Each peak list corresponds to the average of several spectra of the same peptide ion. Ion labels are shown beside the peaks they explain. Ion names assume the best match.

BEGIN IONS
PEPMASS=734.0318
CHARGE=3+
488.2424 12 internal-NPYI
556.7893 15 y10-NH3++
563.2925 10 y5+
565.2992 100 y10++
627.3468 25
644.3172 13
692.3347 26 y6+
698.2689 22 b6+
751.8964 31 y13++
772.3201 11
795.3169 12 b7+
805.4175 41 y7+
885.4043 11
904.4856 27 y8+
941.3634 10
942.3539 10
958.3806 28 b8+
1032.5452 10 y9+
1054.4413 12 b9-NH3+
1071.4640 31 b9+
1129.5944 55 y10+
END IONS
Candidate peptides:
* GESFYNPYIPQVLEELSSK: near certain, 99%
Modifications: none | Calculated monoisotopic mass: 2199.0736 Da | Intensity explained: 84% | Bond coverage: 9 of 18

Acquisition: The sample is from Zea mays. These are CID spectra.